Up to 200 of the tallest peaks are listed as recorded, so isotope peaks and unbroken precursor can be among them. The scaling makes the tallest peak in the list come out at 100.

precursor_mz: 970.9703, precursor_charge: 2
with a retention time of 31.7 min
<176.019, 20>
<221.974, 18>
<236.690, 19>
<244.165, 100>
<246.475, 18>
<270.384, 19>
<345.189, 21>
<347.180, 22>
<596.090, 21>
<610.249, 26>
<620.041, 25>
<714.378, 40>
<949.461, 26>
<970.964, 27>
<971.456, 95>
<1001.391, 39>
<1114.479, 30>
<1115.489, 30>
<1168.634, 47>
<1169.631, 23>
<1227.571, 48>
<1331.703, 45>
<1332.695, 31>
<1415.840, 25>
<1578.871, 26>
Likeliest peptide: (+26)-TDTEHYNNIILNENPK
Confidence in the match: 30%
Alternative assignments: n/a
Matched peaks: 244.165 y2, 610.249 b5, 714.378 y6, 1001.391 b8, 1114.479 b9, 1115.489 b9 iso1, 1168.634 y10, 1169.631 y10 iso1, 1227.571 b10, 1331.703 y11, 1332.695 y11 iso1

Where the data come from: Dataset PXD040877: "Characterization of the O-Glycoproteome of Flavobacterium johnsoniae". Sampled organism(s): Flavobacterium johnsoniae UW101. The sample: strain: UW101; extract: SDS-PAGE gel bands, trypsin digest. The proteins had been digested by trypsin. For these measurements the instrument was Orbitrap Fusion Lumos.